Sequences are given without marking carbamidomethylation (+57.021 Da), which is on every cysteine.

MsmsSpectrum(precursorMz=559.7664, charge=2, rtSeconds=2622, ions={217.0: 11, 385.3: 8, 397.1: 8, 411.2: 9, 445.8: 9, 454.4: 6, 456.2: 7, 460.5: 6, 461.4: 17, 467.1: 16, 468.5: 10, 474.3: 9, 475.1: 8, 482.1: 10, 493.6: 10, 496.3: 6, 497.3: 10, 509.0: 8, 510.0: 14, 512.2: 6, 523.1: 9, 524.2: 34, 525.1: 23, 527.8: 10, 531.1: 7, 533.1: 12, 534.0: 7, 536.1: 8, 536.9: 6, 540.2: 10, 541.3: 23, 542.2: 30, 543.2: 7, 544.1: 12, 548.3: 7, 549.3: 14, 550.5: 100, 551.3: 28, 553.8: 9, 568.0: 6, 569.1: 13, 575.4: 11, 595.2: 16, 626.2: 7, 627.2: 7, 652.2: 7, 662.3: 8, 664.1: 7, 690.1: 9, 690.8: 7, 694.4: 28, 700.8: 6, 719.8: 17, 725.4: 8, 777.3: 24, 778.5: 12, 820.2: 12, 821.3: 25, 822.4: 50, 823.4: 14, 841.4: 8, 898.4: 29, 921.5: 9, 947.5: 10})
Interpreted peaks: 467.1 [y3]; 595.2 [y4]; 694.4 [y5]; 841.4 [y6]; 898.4 [y7]; 524.2 [b5]; 652.2 [b6]; 397.1 [a4]; 496.3 [a5]; 550.5 [p-H2O(2+)]
Matches:
1. GYGFVQYER (very strong, 99%)
Modifications: none | Elemental formula: C52H71N13O15 | Mass error: -0.9 ppm | Measured neutral mass: 1117.518 Da

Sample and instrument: Only two runs are present: one labelled as a control and one labelled 'PDSSalt', probably a salt treatment or a different sample type. Protease used: trypsin. Peptide fragmentation: CID. Fragment m/z values are accurate only to about 0.5.